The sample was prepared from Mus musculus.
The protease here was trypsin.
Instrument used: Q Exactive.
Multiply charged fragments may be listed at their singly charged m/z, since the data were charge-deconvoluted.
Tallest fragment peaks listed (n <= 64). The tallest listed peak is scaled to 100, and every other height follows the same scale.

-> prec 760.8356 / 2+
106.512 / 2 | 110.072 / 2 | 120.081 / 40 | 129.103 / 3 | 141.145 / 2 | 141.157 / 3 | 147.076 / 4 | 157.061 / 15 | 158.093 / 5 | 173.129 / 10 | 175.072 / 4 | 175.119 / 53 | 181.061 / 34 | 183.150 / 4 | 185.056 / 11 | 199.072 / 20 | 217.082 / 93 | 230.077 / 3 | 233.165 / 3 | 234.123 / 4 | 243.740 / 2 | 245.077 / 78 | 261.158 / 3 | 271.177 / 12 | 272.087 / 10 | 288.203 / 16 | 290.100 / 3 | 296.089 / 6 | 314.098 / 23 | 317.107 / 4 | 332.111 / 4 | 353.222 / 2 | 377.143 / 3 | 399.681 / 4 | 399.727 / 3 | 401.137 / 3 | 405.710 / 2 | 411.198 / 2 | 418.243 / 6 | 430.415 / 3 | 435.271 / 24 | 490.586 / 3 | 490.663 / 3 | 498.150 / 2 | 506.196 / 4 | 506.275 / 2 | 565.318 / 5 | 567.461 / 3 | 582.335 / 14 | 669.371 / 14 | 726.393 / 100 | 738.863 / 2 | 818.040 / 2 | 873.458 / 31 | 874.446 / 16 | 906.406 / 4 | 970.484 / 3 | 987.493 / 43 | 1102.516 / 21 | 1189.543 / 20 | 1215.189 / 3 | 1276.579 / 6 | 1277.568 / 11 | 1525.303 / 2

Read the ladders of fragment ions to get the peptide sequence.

The precursor appears at m/z 760.8356 with charge 2+; its neutral mass is 1519.657 Da.

y series, reading in from the C-terminus, initial value water plus a proton (19.018):
y1 175.119: +156.101 = R
y2 288.203: +113.084 = L/I
y3 435.271: +147.068 = F
y4 582.335: +147.064 = F
y5 669.371: +87.036 = S
y6 726.393: +57.022 = G
y7 873.458: +147.065 = F
y8 987.493: +114.035 = N
y9 1102.516: +115.023 = D
y10 1189.543: +87.027 = S
y11 1276.579: +87.036 = S
From the end of the y ladder to the whole peptide (MH+): 244.08 = a gap, perhaps D + E, or M(+15.99) + P

Stepping through the b ions from the N-terminus, beginning from a proton (1.007):
b2 245.077: +244.070 = a gap, perhaps D + E, or M(+15.99) + P
b3 332.111: +87.034 = S

Partial sequence: (244.070 Da)SSDNFGSFFLR. Mass does not tell L from I, so L stands for either.

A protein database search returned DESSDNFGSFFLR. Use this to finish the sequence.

244.070: DE, 244.070 by calculation
Calculated mass 1519.658 Da; observed 1519.657 Da.

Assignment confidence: firm, 99%
Labelled peaks: 175.119 is y1, 288.203 is y2, 435.271 is y3, 582.335 is y4, 669.371 is y5, 726.393 is y6, 873.458 is y7, 987.493 is y8, 1102.516 is y9, 1189.543 is y10, 1276.579 is y11, 245.077 is b2, 332.111 is b3, 158.093 is y1-NH3, 271.177 is y2-NH3, 418.243 is y3-NH3, 565.318 is y4-NH3, 970.484 is y8-NH3, 314.098 is b3-H2O, 401.137 is b4-H2O, 217.082 is a2, 147.076 is internal-SS-CO, 157.061 is internal-SS-H2O, 175.072 is internal-SS, 230.077 is internal-DN, 233.165 is internal-FL-CO, 261.158 is internal-FL, 272.087 is internal-SSD-H2O, 290.100 is internal-SSD, 317.107 is internal-SDN, 377.143 is internal-DNF, 120.081 is immonium F